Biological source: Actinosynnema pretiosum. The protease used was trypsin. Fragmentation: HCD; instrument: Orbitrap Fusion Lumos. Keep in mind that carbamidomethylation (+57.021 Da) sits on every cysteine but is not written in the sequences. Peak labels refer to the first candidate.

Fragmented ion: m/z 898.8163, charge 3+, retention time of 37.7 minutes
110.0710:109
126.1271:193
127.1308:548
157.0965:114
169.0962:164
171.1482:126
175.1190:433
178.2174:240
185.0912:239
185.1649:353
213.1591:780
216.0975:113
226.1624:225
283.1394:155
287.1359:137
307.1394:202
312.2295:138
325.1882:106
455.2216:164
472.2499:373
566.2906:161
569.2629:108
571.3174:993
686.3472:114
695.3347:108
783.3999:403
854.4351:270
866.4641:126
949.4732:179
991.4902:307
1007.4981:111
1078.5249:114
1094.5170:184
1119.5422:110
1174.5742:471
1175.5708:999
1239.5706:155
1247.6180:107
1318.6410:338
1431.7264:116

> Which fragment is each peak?
y1 +R (175.1190); y4 +PAE (472.2499); y5 +V (571.3174); y6 +D (686.3472); y7 +P (783.3999); y8 +A (854.4351); y9 +H (991.4902); y10 +Q (1119.5422); y11 +Q (1247.6180); y12 +A (1318.6410); y13 +I (1431.7264); b2 +VL (213.1591); b3 +V (312.2295); y2-NH3 (287.1359); y4-NH3 (455.2216); a2 (185.1649); internal VG (157.0965); internal PA (169.0962); internal NT (216.0975); internal NPA (283.1394); internal PANTNA (569.2629); imm H (110.0710)

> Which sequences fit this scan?
VLVVGNPANTNALIAQQHAPDVPAER
Certainty: 99%
Also possible: none in contention

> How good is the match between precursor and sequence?
The expected m/z is 898.8156, making the error +0.8 ppm.

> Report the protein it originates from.
Malate dehydrogenase (mdh, A0AA45R2F2), residues 127 to 152.

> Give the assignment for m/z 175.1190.
m/z 175.1190 is labelled y1, which refers to the last residue (R), charge 1+.

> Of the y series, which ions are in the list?
y1, y4, y5, y6, y7, y8, y9, y10, y11, y12 and y13.